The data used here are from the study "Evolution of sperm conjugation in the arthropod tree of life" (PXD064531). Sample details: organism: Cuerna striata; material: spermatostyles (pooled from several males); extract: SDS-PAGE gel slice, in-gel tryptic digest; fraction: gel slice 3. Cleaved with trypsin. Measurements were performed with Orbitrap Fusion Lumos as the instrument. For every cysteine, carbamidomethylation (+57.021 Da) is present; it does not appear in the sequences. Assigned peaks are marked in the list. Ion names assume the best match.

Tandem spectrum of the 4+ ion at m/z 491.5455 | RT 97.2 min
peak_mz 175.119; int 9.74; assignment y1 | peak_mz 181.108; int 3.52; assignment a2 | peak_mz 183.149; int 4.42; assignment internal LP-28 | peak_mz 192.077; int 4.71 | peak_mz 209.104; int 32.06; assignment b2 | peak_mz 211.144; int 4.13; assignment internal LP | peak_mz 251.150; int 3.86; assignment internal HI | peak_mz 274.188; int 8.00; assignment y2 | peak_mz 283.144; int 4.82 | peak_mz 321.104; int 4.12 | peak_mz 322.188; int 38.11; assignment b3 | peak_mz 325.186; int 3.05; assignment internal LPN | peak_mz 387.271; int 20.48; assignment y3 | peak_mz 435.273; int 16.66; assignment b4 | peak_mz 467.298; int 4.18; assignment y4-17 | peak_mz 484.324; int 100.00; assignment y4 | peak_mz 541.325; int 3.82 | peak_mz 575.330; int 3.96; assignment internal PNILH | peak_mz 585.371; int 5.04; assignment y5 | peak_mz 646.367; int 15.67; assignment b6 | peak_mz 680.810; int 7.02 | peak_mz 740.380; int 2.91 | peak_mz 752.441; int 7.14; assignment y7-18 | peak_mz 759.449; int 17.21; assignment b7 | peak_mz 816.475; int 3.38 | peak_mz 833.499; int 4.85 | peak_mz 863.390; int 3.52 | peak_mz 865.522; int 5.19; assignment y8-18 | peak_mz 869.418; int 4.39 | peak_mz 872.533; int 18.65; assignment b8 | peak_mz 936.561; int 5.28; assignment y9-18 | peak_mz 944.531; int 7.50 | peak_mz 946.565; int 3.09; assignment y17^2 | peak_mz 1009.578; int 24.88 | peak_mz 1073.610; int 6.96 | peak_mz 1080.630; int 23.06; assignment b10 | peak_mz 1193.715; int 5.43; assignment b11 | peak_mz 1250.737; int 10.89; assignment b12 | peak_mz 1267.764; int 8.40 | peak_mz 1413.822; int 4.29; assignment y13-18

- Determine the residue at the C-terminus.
  R (arginine).

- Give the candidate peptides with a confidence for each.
  AHILPNILHAIGQTPLVR (secure)

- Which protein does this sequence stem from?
  Cystathionine beta-synthase (g.19533, A0A1B6FHA0, Cuerna arida), residues 46 to 63.